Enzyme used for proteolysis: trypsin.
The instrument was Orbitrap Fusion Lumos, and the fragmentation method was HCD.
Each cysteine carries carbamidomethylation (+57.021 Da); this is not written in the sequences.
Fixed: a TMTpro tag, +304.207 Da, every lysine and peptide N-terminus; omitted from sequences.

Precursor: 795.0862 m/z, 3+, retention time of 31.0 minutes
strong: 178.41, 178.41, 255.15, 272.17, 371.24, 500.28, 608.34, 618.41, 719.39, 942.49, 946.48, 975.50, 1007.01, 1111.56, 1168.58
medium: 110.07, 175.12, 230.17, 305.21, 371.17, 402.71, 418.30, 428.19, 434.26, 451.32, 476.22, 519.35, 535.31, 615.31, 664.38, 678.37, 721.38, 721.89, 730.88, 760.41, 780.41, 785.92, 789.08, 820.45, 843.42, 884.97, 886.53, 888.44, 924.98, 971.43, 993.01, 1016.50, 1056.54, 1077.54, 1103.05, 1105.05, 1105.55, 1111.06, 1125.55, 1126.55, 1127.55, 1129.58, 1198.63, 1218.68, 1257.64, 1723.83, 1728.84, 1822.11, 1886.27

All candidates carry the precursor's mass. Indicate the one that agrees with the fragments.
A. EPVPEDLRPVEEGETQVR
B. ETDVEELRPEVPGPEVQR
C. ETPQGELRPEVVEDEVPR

Choice C, ETPQGELRPEVVEDEVPR. Matches (b and y ions) = 4 for A, 6 for B and 21 for C.

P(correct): 99%
Identified fragments: 175.12 [y1] | 255.15 [y2-NH3] | 272.17 [y2] | 305.21 [whole tag] | 371.24 [y3] | 434.26 [b1] | 500.28 [y4] | 535.31 [b2] | 608.34 [b8(2+)] | 615.31 [y5] | 719.39 [y12(2+)] | 721.38 [b10(2+)] | 721.89 [b10(2+)+i] | 760.41 [b4] | 789.08 [p-H2O(3+)] | 820.45 [b12(2+)] | 843.42 [y7] | 884.97 [b13(2+)] | 924.98 [y16(2+)] | 942.49 [y8] | 946.48 [b6] | 975.50 [y17(2+)] | 1007.01 [b15(2+)] | 1056.54 [b16(2+)] | 1168.58 [y10] | 1198.63 [b8-NH3]